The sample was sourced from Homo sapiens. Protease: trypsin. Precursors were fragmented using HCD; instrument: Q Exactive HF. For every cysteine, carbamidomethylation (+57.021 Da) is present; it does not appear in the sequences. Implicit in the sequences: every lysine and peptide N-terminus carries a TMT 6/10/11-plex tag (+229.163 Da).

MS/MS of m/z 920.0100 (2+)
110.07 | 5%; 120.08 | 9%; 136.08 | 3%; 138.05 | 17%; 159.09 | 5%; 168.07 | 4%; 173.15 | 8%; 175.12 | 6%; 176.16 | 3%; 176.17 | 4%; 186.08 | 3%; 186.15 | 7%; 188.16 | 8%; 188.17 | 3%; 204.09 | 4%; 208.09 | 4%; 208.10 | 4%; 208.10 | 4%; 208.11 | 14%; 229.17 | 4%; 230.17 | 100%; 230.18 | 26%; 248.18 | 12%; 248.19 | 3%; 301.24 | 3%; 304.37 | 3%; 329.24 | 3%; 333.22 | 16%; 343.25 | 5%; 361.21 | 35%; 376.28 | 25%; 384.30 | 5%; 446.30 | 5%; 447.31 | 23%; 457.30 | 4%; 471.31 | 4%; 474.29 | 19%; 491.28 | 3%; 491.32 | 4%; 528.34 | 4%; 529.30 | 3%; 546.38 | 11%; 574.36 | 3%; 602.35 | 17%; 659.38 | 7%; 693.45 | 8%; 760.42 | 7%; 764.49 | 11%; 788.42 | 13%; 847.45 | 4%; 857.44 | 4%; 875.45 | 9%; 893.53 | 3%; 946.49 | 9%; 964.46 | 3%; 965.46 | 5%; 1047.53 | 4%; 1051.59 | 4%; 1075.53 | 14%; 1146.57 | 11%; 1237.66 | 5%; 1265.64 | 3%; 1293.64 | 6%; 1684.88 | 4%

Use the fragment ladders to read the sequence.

Precursor at m/z 920.0100 and 2+, hence neutral mass 1838.005 Da.

y ladder, starting at 19.018 for water plus a proton, read from the C-terminus:
y1 376.28: +357.26 = K(+229.16)
y2 447.31: +71.03 = A
y3 546.38: +99.07 = V
y4 693.45: +147.07 = F
y5 764.49: +71.04 = A
y6 893.53: +129.04 = E
y8 1051.59: +158.06 = a gap (could be A + S, or G + T, in either order)
y 1237.66: +186.07 = a gap (could be W, or A + D, or E + G, in either order)
The gap from the last y ion to the whole peptide (MH+) is 601.35, which corresponds to a gap (residues unknown)

Beginning at a proton (1.007), read the b ions from the N-terminus:
b1 361.21: +360.20 = M with the terminal +229.16
b2 474.29: +113.08 = L/I
b3 602.35: +128.06 = Q
b4 659.38: +57.03 = G
b5 788.42: +129.04 = E
b6 875.45: +87.03 = S
b7 946.49: +71.04 = A
b8 1075.53: +129.04 = E
b9 1146.57: +71.04 = A
b10 1293.64: +147.07 = F
From the final b ion to the whole peptide (MH+ minus water): 527.36 = a gap (residues unknown)

The matched peptide reads MLQGESAEAFVAK and has a calculated mass of 1838.001 Da. Caveat: nothing in these steps tells L from I.

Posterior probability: 99%
Ion assignments: 120.08: imm F | 230.17: tag ion | 333.22: a1 | 361.21: b1 | 376.28: y1 | 446.30: a2 | 447.31: y2 | 474.29: b2 | 546.38: y3 | 574.36: a3 | 602.35: b3 | 659.38: b4 | 693.45: y4 | 760.42: a5 | 764.49: y5 | 788.42: b5 | 847.45: a6 | 857.44: b6-H2O | 875.45: b6 | 893.53: y6 | 946.49: b7 | 1047.53: a8 | 1051.59: y8 | 1075.53: b8 | 1146.57: b9 | 1237.66: y10 | 1265.64: a10 | 1293.64: b10